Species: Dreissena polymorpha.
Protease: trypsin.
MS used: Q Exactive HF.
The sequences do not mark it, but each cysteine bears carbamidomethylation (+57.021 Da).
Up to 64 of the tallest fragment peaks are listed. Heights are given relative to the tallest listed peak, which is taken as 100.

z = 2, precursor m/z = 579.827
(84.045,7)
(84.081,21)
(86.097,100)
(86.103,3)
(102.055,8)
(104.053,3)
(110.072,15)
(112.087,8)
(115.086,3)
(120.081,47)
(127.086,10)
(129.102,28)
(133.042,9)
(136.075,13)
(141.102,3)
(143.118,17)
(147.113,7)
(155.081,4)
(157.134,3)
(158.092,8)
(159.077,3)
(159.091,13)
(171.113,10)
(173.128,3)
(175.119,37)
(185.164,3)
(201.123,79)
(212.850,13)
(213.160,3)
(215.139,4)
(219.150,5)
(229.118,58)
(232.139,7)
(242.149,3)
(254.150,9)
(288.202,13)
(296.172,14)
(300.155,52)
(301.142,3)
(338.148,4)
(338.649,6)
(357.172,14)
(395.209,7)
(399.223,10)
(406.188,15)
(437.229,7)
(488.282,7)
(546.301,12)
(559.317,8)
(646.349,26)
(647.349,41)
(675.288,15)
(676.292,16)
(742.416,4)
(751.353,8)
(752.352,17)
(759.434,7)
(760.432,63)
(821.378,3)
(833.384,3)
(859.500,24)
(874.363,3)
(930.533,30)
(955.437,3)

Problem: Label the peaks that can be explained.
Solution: {"175.119": "y1", "232.139": "y2", "546.301": "y5", "647.349": "y6", "760.432": "y7", "859.500": "y8", "930.533": "y9", "229.118": "b2", "300.155": "b3", "399.223": "b4", "158.092": "y1-NH3", "742.416": "y7-H2O", "201.123": "a2", "143.118": "int. AV-CO", "171.113": "int. AV", "185.164": "int. VL-CO", "213.160": "int. VL", "215.139": "int. LT", "86.097": "imm. L/I", "112.087": "imm. R-NH3"}

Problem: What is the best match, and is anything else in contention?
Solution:
1. DIAVLTNTVGR (0.99)

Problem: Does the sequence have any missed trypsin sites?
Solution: None present.